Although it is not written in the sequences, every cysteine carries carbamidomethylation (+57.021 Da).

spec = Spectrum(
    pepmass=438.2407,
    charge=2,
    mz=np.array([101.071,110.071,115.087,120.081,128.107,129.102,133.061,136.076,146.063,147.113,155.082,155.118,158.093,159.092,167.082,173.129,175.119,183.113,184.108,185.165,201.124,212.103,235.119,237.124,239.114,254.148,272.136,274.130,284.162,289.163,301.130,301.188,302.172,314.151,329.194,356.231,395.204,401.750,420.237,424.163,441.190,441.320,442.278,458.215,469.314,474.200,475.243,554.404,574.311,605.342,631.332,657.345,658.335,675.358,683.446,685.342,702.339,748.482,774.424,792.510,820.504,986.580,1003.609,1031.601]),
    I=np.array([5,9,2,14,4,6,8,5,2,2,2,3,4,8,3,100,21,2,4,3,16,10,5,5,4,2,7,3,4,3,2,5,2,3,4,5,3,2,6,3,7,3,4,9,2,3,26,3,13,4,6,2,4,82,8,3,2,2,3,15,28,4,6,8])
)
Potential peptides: {"TVTVWNR": "very strong"}
Calculated mass: 874.4661 Da | Error: +0.9 ppm | Explained intensity: 56% | Bonds covered: 6 of 6 | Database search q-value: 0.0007 | Organism: Mus musculus | Precursor neutral mass: 874.467 Da | Residues whose order the peaks leave open: none
Peaks accounted for:
173.129 a2
675.358 y5
475.243 y3
175.119 y1
201.124 b2
574.311 y4
458.215 y3-17
159.092 imm. W
272.136 y2-17
158.093 y1-17
658.335 y5-17
284.162 b3-18
289.163 y2
774.424 y6
301.130 internal-WN
302.172 b3
657.345 y5-18
183.113 b2-18

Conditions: Organism(s): Mus musculus. The sample: strain: EGFP-SSC cell line; material: spermatogonial stem cell lysate; treatment: H3K9me2 peptide bait; time: 48 h differentiation co-culture; extract: biotin-streptavidin peptide pull-down, on-bead digest. Digestion of the proteins employed trypsin. Instrument used: Orbitrap Fusion Lumos. Fragment m/z values are singly charged equivalents where a charge could be assigned, and as recorded otherwise.